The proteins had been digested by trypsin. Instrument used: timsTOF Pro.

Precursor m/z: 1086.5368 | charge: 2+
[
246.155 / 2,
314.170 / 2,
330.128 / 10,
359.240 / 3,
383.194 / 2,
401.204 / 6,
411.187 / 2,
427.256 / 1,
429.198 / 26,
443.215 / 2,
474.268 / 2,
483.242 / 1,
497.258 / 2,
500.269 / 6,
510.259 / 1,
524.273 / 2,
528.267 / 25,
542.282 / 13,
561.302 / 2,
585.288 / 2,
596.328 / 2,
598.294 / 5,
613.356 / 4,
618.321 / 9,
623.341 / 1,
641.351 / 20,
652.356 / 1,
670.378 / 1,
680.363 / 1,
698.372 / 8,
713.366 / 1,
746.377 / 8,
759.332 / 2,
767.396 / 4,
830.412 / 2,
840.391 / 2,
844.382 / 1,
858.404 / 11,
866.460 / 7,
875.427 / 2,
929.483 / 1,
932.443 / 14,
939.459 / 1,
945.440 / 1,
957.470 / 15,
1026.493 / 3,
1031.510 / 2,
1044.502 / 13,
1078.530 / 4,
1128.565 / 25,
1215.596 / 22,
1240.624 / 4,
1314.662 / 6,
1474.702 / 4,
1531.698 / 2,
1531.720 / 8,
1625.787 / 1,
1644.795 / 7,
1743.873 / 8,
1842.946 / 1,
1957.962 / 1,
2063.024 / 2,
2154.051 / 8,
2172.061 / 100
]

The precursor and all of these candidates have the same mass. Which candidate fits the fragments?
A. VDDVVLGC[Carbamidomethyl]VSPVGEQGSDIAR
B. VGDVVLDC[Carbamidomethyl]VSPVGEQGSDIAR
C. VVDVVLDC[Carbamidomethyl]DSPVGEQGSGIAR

The answer is A. In terms of matched b and y ions, the counts are 27 for A, 18 for B and 3 for C.

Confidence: 0.99
Ions assigned: 246.16 is y_2, 359.24 is y_3, 474.27 is y_4, 561.30 is y_5, 618.32 is y_6, 746.38 is y_7, 875.43 is y_8, 932.44 is y_9, 1031.51 is y_10, 1128.57 is y_11, 1215.60 is y_12, 1314.66 is y_13, 1474.70 is y_14, 1531.72 is y_15, 1644.80 is y_16, 1743.87 is y_17, 1842.95 is y_18, 1957.96 is y_19, 330.13 is b_3, 429.20 is b_4, 528.27 is b_5, 641.35 is b_6, 698.37 is b_7, 858.40 is b_8, 957.47 is b_9, 1044.50 is b_10, 1240.62 is b_12, 411.19 is b_4-H2O, 510.26 is b_5-H2O, 623.34 is b_6-H2O, 680.36 is b_7-H2O, 840.39 is b_8-H2O, 939.46 is b_9-H2O, 1026.49 is b_10-H2O, 401.20 is a_4, 500.27 is a_5, 613.36 is a_6, 670.38 is a_7, 830.41 is a_8, 2172.06 is parent, 314.17 is DVV internal, 383.19 is PVGE internal, 427.26 is DVVL internal